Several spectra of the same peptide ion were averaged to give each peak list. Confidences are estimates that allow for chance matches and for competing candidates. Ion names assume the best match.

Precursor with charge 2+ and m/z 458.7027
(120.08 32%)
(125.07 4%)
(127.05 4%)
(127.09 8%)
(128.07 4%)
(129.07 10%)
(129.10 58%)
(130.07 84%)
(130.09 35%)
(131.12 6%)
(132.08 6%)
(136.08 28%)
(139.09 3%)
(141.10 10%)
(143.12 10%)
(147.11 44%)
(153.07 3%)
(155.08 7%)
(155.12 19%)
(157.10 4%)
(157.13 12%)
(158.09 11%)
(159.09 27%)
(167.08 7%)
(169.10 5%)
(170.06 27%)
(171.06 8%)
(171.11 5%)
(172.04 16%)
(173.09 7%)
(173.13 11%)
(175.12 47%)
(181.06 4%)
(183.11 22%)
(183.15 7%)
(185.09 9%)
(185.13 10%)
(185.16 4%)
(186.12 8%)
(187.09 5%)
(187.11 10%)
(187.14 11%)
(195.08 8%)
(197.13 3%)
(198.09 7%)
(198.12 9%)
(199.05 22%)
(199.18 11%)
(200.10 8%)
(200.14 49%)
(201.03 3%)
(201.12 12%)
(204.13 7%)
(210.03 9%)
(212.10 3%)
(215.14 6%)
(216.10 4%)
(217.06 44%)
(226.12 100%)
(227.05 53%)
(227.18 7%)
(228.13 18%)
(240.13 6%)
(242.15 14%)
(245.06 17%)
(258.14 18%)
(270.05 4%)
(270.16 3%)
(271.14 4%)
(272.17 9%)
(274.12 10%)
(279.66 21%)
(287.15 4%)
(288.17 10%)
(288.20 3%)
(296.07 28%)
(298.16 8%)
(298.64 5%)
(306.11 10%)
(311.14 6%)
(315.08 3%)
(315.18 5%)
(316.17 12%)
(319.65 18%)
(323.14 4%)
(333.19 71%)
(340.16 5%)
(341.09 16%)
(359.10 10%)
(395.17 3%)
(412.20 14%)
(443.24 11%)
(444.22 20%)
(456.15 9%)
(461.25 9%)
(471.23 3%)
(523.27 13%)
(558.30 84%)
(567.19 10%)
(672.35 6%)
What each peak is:
147.11: y1
333.19: y2
461.25: y3
558.30: y4
279.66: y4 2+
672.35: y5
245.06: b2
359.10: b3
456.15: b4
129.10: y1-H2O
130.09: y1-NH3
315.18: y2-H2O
316.17: y2-NH3
443.24: y3-H2O
444.22: y3-NH3
271.14: y4-NH3 2+
227.05: b2-H2O
341.09: b3-H2O
567.19: b5-NH3
217.06: a2
340.16: internal NPQ
412.20: internal PQW
159.09: imm W
Potential peptides:
* C[+39.9949]TNPQWK - high
PTMs: cyclised carbamidomethylation on C1
Protein's organism: Escherichia coli
Order not shown by the fragments: C1-T2

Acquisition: The analysed material came from Escherichia coli. For these spectra the fragmentation method was HCD.